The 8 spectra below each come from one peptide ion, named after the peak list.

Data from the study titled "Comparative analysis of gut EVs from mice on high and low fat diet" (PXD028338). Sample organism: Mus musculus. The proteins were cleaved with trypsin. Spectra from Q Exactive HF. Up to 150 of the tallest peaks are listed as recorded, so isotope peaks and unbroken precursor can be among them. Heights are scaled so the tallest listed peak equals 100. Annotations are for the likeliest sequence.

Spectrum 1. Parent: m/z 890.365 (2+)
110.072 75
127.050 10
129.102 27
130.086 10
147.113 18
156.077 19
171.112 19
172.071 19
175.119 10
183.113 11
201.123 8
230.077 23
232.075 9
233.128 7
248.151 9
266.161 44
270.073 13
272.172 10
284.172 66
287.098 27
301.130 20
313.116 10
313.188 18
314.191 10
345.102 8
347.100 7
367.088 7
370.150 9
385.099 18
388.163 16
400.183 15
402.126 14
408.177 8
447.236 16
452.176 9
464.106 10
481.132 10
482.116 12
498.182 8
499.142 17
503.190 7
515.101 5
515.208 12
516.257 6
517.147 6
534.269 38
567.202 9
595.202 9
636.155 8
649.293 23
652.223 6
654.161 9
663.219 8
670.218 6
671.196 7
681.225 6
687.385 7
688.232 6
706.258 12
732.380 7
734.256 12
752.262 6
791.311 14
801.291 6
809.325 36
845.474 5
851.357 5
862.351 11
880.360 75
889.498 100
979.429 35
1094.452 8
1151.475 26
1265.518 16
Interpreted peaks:
110.072: imm(H)
129.102: y1-H2O+
130.086: y1-NH3+
147.113: y1+
171.112: b2+
172.071: internal GN
230.077: internal ND
232.075: internal AC[Carbamidomethyl]
266.161: y2-H2O+
284.172: y2+
287.098: internal GND
301.130: internal YH
345.102: internal NDD
347.100: internal AC[Carbamidomethyl]D
370.150: internal SYH-H2O
388.163: internal SYH
400.183: b4+
402.126: internal GNDD
447.236: y3+
498.182: b5-NH3+
503.190: internal DSYH
515.208: b5+
516.257: y4-H2O+
534.269: y4+
649.293: y5+
791.311: y6-H2O+
809.325: y6+
862.351: y7-H2O+
880.360: y7+
979.429: y8+
1094.452: y9+
1151.475: y10+
1265.518: y11+
ID: IGNDDNGDVAC[Carbamidomethyl]DSYHK
Posterior probability: 0.99
Calculated mass: 1778.7166 Da
Matched intensity: 61%
Observed mass: 1778.715 Da

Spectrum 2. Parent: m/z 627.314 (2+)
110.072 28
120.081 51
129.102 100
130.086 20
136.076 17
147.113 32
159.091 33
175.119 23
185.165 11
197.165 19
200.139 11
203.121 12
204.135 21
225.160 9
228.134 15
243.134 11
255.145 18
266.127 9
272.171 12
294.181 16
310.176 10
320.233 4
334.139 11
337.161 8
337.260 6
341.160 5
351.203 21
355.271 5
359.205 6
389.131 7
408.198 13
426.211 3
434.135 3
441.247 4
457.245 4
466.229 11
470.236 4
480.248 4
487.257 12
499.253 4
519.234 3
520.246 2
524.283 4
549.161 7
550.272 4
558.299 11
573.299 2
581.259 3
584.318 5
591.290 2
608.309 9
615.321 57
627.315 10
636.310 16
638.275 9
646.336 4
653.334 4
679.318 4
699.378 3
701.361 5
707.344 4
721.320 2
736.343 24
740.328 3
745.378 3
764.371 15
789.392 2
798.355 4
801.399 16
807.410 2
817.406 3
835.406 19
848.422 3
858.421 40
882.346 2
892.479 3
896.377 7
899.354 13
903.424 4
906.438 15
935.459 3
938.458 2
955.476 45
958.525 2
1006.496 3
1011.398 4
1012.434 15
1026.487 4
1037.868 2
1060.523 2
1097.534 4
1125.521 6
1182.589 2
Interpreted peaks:
120.081: imm(F)
129.102: y1-H2O+
130.086: y1-NH3+
147.113: y1+
204.135: y2+
225.160: b2-NH3+
337.260: b3-H2O+
351.203: y3+
355.271: b3+
389.131: internal TGDD
434.135: internal C[Carbamidomethyl]TGD
466.229: y4+
581.259: y5+
627.315: precursor++
638.275: y6+
721.320: y7-H2O+
899.354: y8+
903.424: b8+
1012.434: y9+
1125.521: y10+
ID: KLLC[Carbamidomethyl]TGDDFGK
Posterior probability: 0.99
Calculated mass: 1252.6122 Da
Matched intensity: 33%
Observed mass: 1252.613 Da

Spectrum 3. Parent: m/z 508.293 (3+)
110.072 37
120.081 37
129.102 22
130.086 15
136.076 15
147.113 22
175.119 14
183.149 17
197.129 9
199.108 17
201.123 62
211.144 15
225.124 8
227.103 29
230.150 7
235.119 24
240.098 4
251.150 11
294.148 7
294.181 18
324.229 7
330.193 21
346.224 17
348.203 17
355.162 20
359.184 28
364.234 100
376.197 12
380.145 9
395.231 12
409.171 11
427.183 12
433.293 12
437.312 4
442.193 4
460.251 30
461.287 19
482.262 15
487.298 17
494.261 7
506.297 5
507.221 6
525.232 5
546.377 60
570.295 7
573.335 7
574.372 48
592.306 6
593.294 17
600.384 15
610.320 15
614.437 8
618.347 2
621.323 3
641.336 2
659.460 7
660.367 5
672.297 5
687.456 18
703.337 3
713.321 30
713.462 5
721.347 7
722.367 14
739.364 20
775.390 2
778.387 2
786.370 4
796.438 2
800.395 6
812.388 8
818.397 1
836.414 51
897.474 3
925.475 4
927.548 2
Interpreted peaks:
110.072: imm(H)
120.081: imm(F)
129.102: y1-H2O+
130.086: y1-NH3+
147.113: y1+
183.149: internal PI-CO
199.108: internal PE-CO
211.144: internal PI
227.103: internal PE
235.119: internal HP
251.150: internal LH
294.181: y2+
324.229: internal PII
346.224: b3-H2O+
348.203: internal LHP
355.162: internal PEQ
364.234: b3+
395.231: y3+
433.293: a4+
442.193: internal PEQS
461.287: b4+
482.262: y4+
546.377: a5+
574.372: b5+
592.306: y5-H2O+
593.294: y5-NH3+
610.320: y5+
659.460: a6+
687.456: b6+
721.347: y6-H2O+
739.364: y6+
818.397: y7-H2O+
836.414: y7+
ID: LLHPIIPEQSTFK
Posterior probability: 0.99
Calculated mass: 1521.8555 Da
Matched intensity: 63%
Observed mass: 1521.857 Da

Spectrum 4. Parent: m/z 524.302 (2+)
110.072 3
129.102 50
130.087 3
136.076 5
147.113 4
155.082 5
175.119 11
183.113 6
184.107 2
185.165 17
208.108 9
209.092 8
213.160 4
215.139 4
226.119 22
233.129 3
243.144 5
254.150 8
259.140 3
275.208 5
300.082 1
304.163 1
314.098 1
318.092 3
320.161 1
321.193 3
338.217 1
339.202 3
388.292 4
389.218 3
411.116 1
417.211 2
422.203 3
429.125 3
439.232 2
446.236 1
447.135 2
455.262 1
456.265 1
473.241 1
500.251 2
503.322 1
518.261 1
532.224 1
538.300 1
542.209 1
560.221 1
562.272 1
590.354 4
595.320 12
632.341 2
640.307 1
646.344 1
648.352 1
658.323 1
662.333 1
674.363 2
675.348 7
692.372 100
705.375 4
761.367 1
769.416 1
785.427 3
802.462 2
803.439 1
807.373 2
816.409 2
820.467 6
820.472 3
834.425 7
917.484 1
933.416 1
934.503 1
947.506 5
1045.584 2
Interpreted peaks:
136.076: imm(Y)
155.082: internal PG
175.119: y1+
243.144: internal NK
254.150: internal PGV
259.140: y2-NH3+
320.161: internal GVY
338.217: b3-H2O+
339.202: b3-NH3+
417.211: internal PGVY
422.203: y3-NH3+
439.232: y3+
518.261: internal PGVYT
538.300: y4+
595.320: y5+
674.363: y6-H2O+
675.348: y6-NH3+
692.372: y6+
802.462: y7-H2O+
803.439: y7-NH3+
820.467: y7+
917.484: y8-NH3+
934.503: y8+
ID: LNKPGVYTR
Posterior probability: 0.99
Calculated mass: 1046.5873 Da
Matched intensity: 46%
Observed mass: 1046.589 Da

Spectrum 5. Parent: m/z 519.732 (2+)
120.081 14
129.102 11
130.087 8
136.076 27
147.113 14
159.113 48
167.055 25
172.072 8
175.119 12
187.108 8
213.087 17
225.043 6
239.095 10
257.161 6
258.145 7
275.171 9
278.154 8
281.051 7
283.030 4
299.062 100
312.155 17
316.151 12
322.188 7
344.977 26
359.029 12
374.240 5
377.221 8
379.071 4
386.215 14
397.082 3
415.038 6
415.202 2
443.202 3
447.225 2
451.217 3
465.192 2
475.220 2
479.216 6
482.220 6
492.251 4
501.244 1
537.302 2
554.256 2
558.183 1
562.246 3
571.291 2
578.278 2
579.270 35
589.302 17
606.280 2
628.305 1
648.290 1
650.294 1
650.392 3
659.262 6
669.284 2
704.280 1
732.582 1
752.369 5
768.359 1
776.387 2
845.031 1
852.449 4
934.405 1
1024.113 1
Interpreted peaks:
129.102: y1-H2O+
130.087: y1-NH3+
136.076: imm(Y)
147.113: y1+
172.072: b2+
278.154: y2+
377.221: y3+
475.220: y4-NH3+
492.251: y4+
571.291: y5-H2O+
589.302: y5+
752.369: y6+
ID: NGDYPDVMK
Posterior probability: 0.99
Calculated mass: 1037.4488 Da
Matched intensity: 19%
Observed mass: 1037.449 Da

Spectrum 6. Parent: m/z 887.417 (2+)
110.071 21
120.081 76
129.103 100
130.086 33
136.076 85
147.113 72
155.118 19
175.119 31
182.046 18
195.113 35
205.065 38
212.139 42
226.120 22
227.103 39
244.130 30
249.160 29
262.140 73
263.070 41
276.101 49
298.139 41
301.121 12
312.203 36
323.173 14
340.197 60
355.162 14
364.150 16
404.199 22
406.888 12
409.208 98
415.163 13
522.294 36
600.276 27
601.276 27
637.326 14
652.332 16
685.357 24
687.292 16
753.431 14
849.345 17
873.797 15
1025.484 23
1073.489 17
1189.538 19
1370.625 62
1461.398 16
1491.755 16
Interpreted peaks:
120.081: imm(F)
129.103: y1-H2O+
130.086: y1-NH3+
136.076: imm(Y)
147.113: y1+
205.065: internal M[Oxidation]G
212.139: b2-CH4SO+
226.120: internal GAP
227.103: internal PE
244.130: y2-H2O+
262.140: y2+
276.101: internal M[Oxidation]GA
298.139: internal APE
340.197: b4-CH4SO+
355.162: internal GAPE
364.150: internal AEY
404.199: b4+
409.208: y3+
522.294: y4+
637.326: b7-CH4SO+
685.357: y5+
1073.489: y9+
1370.625: y12+
ID: KM[Oxidation]GAPEAGMAEYLFDK
Posterior probability: 0.90
Calculated mass: 1772.8113 Da
Matched intensity: 69%
Observed mass: 1772.819 Da

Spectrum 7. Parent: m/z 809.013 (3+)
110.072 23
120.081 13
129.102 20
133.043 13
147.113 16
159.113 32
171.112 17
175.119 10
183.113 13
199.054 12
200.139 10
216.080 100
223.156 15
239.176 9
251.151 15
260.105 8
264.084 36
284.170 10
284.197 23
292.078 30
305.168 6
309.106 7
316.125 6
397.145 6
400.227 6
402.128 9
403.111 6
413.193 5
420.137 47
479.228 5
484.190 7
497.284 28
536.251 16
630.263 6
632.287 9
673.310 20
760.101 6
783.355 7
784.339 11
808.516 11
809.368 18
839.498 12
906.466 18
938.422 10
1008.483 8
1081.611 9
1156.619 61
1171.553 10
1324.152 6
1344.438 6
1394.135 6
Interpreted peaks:
110.072: imm(H)
120.081: imm(F)
129.102: y1-H2O+
133.043: a1+
147.113: y1+
264.084: a2+
292.078: b2+
316.125: internal NSN
402.128: b3-H2O+
403.111: b3-NH3+
413.193: internal FHQ
420.137: b3+
479.228: y4+
536.251: y5+
673.310: y6+
783.355: y7-H2O+
784.339: y7-NH3+
938.422: y8+
ID: C[Carbamidomethyl]MQVGGNSNASSFFHQHGC[Carbamidomethyl]ATK
Posterior probability: 0.90
Calculated mass: 2424.0158 Da
Matched intensity: 36%
Observed mass: 2424.017 Da

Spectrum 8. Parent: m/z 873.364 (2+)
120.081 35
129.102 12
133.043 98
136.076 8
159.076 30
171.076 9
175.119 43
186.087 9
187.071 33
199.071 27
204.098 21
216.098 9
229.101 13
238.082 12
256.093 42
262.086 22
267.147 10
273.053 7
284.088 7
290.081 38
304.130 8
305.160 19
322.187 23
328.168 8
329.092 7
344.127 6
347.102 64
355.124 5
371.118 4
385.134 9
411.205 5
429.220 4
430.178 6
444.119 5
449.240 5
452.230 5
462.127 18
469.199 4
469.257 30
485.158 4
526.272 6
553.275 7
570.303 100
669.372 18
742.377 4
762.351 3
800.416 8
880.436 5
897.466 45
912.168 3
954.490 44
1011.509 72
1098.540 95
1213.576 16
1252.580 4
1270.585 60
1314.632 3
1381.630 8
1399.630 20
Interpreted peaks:
120.081: imm(F)
133.043: imm(C(cam))
159.076: a2+
175.119: y1+
187.071: b2+
305.160: y2-NH3+
322.187: y2+
329.092: b3-H2O+
347.102: b3+
444.119: b4-H2O+
452.230: y3-NH3+
462.127: b4+
469.257: y3+
1381.630: y13-H2O+
1399.630: y13+
ID: DAC[Carbamidomethyl]DGDSGGPM[Oxidation]VVFFR
Posterior probability: 0.90
Calculated mass: 1744.7185 Da
Matched intensity: 35%
Observed mass: 1744.713 Da